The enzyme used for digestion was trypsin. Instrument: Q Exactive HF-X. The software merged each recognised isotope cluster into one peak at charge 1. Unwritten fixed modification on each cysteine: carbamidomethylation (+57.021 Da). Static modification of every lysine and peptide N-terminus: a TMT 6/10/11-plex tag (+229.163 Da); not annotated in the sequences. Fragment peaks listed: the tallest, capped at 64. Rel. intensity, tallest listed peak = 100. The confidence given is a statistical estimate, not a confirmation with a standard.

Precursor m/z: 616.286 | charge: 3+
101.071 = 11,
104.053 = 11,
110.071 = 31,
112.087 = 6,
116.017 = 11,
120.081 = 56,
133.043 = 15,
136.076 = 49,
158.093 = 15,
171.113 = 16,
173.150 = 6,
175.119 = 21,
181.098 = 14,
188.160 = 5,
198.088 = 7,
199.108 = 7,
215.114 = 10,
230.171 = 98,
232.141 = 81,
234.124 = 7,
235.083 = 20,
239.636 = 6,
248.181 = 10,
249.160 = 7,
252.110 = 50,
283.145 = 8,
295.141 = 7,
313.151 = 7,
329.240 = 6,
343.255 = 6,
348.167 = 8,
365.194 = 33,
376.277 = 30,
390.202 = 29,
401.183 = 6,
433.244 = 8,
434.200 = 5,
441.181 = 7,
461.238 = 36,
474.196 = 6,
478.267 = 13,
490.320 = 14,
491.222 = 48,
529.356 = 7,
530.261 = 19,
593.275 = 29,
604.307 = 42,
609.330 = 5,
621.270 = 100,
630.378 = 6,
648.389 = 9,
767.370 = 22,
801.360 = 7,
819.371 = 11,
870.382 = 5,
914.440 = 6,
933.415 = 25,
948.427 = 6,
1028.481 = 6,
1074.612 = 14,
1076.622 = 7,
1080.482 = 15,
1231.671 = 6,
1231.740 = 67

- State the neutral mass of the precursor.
  1845.836 Da, i.e. (m/z − 1.00728) × 3.

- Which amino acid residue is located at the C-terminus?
  Arginine, R.

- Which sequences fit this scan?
  CACPTNFYLGSDGR
Est. probability: 0.99

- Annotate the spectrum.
  112.087 R-NH3 immonium, 120.081 F immonium, 133.043 C(cam) immonium, 136.076 Y immonium, 158.093 y1-NH3, 171.113 int. LG, 175.119 y1, 181.098 int. PT-H2O, 199.108 int. PT, 215.114 y2-NH3, 230.171 whole tag, 232.141 y2, 295.141 int. PTN-H2O, 313.151 int. PTN, 390.202 b1, 433.244 a2, 434.200 y4, 461.238 b2, 474.196 y5-NH3, 491.222 y5, 593.275 a3, 604.307 y6, 621.270 b3, 767.370 y7, 801.360 b5-H2O, 819.371 b5, 914.440 y8, 933.415 b6, 1028.481 y9, 1080.482 b7

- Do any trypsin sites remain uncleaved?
  Count: 0.

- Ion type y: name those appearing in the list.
  y1, y2, y4, y5, y6, y7, y8 and y9.

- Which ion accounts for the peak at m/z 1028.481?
  Identity of m/z 1028.481: y9 - the last 9 residues (NFYLGSDGR), charge 1+.